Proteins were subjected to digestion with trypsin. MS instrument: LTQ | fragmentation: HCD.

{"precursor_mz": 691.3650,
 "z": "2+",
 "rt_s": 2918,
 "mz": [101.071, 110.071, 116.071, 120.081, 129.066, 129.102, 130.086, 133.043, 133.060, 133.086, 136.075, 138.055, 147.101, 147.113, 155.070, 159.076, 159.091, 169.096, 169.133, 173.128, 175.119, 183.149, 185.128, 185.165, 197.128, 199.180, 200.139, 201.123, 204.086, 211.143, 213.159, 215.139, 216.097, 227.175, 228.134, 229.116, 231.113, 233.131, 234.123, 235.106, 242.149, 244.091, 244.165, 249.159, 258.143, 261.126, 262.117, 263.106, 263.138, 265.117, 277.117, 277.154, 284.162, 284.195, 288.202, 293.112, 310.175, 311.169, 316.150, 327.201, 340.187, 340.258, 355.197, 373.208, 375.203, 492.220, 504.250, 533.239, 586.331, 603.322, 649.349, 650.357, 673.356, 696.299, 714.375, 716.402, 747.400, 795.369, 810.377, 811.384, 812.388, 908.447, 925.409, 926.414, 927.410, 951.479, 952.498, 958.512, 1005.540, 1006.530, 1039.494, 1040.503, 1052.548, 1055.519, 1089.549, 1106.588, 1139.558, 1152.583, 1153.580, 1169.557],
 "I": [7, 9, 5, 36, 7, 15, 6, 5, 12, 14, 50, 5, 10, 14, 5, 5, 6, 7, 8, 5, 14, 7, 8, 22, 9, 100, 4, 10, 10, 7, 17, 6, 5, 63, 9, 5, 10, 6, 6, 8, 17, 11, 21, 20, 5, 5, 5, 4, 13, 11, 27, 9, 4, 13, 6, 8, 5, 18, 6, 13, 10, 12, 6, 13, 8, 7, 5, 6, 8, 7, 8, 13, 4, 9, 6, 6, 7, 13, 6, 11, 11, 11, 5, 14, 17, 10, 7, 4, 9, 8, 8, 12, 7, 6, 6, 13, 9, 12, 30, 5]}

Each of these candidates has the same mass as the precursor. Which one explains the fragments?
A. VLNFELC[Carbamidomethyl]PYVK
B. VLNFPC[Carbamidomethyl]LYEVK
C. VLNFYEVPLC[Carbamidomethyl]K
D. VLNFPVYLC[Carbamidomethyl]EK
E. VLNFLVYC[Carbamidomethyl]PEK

Answer: E

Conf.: near certain
Matched peaks:
Imm-Y 136.075
Imm-F 120.081
a2 185.165
b2 213.159
y1-H2O 129.102
y1 147.113
y3 373.208
b3 327.201
y6 795.369
y7 908.447
y5 696.299
int. LNF 375.203
y1-NH3 130.086
y3-H2O 355.197
b9-NH3 1089.549
y4 533.239
y8 1055.519
b3-NH3 310.175
y2-H2O 258.143
y9 1169.557
Imm-C(cam) 133.043